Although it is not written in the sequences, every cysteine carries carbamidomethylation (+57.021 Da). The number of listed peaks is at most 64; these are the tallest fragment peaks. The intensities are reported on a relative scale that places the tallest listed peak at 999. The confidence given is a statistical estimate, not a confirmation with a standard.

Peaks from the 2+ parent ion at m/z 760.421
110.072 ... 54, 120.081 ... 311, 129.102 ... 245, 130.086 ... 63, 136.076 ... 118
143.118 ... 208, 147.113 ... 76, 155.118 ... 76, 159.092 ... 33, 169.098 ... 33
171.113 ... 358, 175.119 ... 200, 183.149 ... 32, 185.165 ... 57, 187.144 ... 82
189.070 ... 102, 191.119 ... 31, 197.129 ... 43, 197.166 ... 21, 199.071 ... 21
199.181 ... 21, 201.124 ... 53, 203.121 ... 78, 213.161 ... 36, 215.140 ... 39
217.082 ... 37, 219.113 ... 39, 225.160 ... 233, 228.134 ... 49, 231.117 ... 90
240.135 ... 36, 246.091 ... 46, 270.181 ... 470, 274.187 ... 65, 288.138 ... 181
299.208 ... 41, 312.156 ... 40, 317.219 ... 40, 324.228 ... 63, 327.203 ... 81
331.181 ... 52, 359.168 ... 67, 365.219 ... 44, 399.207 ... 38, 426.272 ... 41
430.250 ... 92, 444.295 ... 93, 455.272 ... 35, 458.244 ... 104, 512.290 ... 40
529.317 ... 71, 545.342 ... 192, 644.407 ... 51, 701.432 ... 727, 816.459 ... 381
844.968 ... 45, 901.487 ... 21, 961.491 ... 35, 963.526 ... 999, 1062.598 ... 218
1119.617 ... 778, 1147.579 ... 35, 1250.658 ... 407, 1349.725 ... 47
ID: GLVMGVFDGVTGIVR
Conf.: 0.99
Not ruled out: none
Explained intensity: 74%
Bond coverage: 12 of 14
Protein match: Uncharacterized protein (DPMN_029311, A0A9D4RH05)
Position in protein: 918-932
Taxon: Dreissena polymorpha
Neutral mass: 1518.827 Da
Fragment annotation: 175.12 [y1 +R], 274.19 [y2 +V], 444.30 [y4 +GI], 545.34 [y5 +T], 644.41 [y6 +V], 701.43 [y7 +G], 816.46 [y8 +D], 963.53 [y9 +F], 1062.60 [y10 +V], 1119.62 [y11 +G], 1250.66 [y12 +M], 1349.73 [y13 +V], 171.11 [b2 +GL], 270.18 [b3 +V], 458.24 [b5 +MG], 143.12 [a2], 430.25 [a5], 185.17 [int LV-CO], 189.07 [int MG], 201.12 [int VT], 203.12 [int VM-CO], 213.16 [int LV], 231.12 [int VM], 288.14 [int VMG], 120.08 [imm. F]

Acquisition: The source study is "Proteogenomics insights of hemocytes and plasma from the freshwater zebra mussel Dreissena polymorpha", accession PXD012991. Organism of origin: Dreissena polymorpha. Proteins were proteolysed with trypsin. For these measurements the instrument was Q Exactive.